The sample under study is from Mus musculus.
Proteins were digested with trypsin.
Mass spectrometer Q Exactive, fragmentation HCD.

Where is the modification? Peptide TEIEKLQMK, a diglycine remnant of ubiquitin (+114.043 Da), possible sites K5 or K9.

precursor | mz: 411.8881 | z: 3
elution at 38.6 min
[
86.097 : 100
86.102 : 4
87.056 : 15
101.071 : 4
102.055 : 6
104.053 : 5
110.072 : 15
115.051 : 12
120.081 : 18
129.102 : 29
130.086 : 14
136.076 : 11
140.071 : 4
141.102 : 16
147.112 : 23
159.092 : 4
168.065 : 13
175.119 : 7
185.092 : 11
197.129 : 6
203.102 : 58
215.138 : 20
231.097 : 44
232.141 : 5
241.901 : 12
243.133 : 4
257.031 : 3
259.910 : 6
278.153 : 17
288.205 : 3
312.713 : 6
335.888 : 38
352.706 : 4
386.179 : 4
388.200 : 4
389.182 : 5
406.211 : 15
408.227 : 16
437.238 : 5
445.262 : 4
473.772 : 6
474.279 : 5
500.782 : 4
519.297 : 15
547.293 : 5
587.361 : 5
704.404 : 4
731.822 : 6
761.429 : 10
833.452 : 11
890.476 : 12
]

The site is K5, and the peptide is written TEIEK[+114.0429]LQMK. Ion evidence (y1 at 147.112, y2 at 278.153 and y4 at 519.297) fits K5, not K9.

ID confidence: 99%
Fragment annotation: 86.097 immonium L/I, 101.071 immonium Q, 102.055 immonium E, 104.053 immonium M, 129.102 y1-18, 130.086 y1-17, 147.112 y1, 203.102 a2, 215.138 int(EI-28), 231.097 b2, 243.133 int(EI), 278.153 y2, 388.200 y3-18, 389.182 y3-17, 406.211 y3, 519.297 y4, 761.429 y5, 890.476 y6